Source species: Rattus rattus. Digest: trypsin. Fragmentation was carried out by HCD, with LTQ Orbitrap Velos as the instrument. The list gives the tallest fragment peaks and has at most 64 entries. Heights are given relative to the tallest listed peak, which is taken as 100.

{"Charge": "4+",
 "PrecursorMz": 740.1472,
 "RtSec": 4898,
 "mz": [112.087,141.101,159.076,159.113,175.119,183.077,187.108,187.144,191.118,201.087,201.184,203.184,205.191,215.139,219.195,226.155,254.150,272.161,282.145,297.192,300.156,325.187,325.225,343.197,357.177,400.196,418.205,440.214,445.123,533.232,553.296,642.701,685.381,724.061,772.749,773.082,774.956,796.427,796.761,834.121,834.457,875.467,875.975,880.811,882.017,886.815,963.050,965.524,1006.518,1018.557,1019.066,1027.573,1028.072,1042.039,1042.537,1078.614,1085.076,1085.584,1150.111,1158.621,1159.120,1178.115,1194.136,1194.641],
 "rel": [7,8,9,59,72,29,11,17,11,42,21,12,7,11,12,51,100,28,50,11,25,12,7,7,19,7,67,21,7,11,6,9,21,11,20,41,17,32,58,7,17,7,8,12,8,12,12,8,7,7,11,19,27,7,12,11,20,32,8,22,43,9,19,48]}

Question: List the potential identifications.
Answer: (ac)-ASVGTLAFDEYGRPFLIIK(itraq8)DQDR (prob. 0.99)

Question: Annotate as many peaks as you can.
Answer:
112.087: immonium R-NH3
159.076: internal GT
159.113: internal SV-CO
175.119: y1
183.077: b2-H2O
187.108: internal SV
187.144: internal TL-CO
201.087: b2
215.139: internal TL
272.161: a3
282.145: b3-H2O
300.156: b3
343.197: internal GTLA
357.177: b4
400.196: y3-H2O
418.205: y3
440.214: b5-H2O
533.232: y4
553.296: b6-H2O
685.381: y14+++
772.749: y16+++
773.082: y16+++ isotope
774.956: y10++
796.427: y17+++
796.761: y17+++ isotope
834.121: y18+++
834.457: y18+++ isotope
886.815: y20+++
963.050: y13++
965.524: y5
1019.066: y14-NH3++
1027.573: y14++
1028.072: y14++ isotope
1078.614: y6
1085.076: y15++
1085.584: y15++ isotope
1150.111: y16-NH3++
1158.621: y16++
1159.120: y16++ isotope
1194.136: y17++
1194.641: y17++ isotope

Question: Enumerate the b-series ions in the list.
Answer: b2, b3 and b4.

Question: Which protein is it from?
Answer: T-complex protein 1 subunit epsilon (Cct5, Q68FQ0, Rattus norvegicus), residues 2 to 24.

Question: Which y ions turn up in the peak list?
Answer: y1, y3, y4, y5, y6, y10, y13, y14, y15, y16, y17, y18 and y20.

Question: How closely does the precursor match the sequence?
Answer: Calculated m/z: 740.1473; error: -0.1 ppm.